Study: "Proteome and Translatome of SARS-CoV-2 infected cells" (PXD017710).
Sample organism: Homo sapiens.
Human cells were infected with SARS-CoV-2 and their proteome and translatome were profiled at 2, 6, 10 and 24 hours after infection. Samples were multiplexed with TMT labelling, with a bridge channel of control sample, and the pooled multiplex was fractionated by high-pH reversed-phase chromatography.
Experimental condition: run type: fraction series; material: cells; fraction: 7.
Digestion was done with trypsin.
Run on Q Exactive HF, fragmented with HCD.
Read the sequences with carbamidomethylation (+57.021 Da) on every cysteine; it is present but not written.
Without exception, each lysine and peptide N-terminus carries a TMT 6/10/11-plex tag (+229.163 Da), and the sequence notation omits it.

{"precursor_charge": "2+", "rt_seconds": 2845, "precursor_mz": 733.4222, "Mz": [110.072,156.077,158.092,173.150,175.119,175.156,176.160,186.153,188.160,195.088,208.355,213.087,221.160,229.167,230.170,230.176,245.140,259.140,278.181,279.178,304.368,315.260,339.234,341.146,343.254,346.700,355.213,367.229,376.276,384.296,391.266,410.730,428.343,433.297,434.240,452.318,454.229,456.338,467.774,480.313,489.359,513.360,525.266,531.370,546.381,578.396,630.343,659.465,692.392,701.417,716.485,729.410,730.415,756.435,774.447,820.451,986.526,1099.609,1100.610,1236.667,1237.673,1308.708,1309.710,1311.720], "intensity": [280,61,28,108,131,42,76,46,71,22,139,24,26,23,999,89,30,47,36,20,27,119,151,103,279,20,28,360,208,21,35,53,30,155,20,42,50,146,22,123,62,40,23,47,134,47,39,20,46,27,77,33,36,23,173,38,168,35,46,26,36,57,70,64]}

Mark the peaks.
y1 +R: 175.119
y7: 774.447
y9 +PD: 986.526
y10 +L: 1099.609
b1 +H: 367.229
b2 +L: 480.313
b4 +PD: 692.392
b5 +Q: 820.451
b5^2: 410.730
y1-NH3: 158.092
y2-NH3: 259.140
y7-H2O: 756.435
a1: 339.234
a2: 452.318
internal PDQ: 341.146
internal LPDQ: 454.229
internal PDQLA: 525.266
immonium H: 110.072
whole tag: 230.170
y10 iso1: 1100.610

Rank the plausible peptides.
HLPDQLASVTR, confident

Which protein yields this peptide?
Sedoheptulokinase (SHPK, Q9UHJ6), residues 377 to 387.